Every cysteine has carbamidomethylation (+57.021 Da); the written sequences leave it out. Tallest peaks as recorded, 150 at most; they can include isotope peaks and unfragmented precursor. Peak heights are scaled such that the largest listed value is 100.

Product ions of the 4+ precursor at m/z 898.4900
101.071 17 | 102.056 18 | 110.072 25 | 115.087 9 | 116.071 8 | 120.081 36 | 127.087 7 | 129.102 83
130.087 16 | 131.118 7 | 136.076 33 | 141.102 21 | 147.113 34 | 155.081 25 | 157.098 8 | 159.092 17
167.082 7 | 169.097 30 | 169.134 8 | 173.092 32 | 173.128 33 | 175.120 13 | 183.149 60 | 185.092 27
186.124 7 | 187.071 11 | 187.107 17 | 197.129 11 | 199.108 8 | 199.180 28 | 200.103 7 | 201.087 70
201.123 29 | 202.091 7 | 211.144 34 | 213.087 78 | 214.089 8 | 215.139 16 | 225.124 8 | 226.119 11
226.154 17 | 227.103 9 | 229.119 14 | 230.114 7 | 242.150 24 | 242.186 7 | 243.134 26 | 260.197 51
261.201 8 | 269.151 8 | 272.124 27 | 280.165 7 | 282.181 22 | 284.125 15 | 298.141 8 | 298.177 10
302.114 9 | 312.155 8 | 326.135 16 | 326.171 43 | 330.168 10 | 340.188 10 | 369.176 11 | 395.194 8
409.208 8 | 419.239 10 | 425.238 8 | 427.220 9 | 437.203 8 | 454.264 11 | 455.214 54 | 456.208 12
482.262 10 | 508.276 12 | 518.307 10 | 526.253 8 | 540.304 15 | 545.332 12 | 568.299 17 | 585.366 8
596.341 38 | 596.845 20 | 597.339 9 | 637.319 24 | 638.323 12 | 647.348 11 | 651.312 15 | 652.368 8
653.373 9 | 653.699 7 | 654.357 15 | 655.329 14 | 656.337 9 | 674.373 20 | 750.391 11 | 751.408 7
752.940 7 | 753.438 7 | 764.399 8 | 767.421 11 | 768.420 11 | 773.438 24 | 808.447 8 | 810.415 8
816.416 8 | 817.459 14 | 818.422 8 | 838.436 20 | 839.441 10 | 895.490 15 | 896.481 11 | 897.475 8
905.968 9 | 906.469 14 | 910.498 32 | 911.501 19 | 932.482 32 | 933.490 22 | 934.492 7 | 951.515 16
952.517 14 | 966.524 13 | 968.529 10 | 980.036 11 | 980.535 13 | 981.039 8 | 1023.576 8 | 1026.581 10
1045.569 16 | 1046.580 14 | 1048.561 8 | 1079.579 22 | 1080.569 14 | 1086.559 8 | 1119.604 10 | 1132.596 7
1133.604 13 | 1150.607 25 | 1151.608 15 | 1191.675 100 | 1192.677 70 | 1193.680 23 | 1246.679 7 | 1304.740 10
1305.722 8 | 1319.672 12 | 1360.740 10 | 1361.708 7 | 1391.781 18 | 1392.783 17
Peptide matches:
1) AEAPLPSPKLEGELQAPDLELSLPAIHVEGLDIK at M+1, probability 0.90
Intensity explained: 47%
Taxon: Homo sapiens
Order not shown by the fragments: A1-E2, P6-E11, G12-E13, Q15-A16, P17-L19, P24-A25, G30-D32
Peak assignments:
1191.68	y11
129.10	y1-H2O
201.09	b2
1192.68	y11 M+1
455.21	int PDLE
260.20	y2
326.17	int PDL
596.34	y11++
147.11	y1
910.50	y8
173.09	a2
272.12	b3
110.07	imm(H)
773.44	y7
1193.68	y11 M+2
282.18	int APL
1079.58	y20++
674.37	y6
596.85	y11++ M+1
911.50	y8 M+1
1391.78	y13
102.06	imm(E)
1392.78	y13 M+1
101.07	imm(Q)
568.30	int PDLEL
130.09	y1-NH3
284.13	int APD
655.33	int PDLELS
817.46	y15++
980.54	y18++ M+1
1133.60	b11
1319.67	b13
545.33	y5
369.18	b4
454.26	a5
980.04	y18++
647.35	int PAIHVE
298.18	int LPS
482.26	b5
518.31	int PAIHV
1304.74	y12
330.17	int ELS
419.24	int PAIH
656.34	int PDLELS M+1
653.37	int PSPKLE M+1
312.16	int ELS-H2O
808.45	y15-H2O++
261.20	y2 M+1
981.04	y18++ M+2
1023.58	y9
652.37	int PSPKLE
298.14	int EAP
753.44	y14++ M+1
280.17	int LPS-H2O
653.70	y18+++
242.19	y2-H2O
202.09	b2 M+1
752.94	y14++

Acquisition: Species of origin: Homo sapiens. Sample conditions: material: peripheral blood mononuclear cells; treatment: untreated control; extract: nuclear proteins; method: Q Exactive LC-MS/MS. The protease used was trypsin. Fragmentation was carried out by HCD.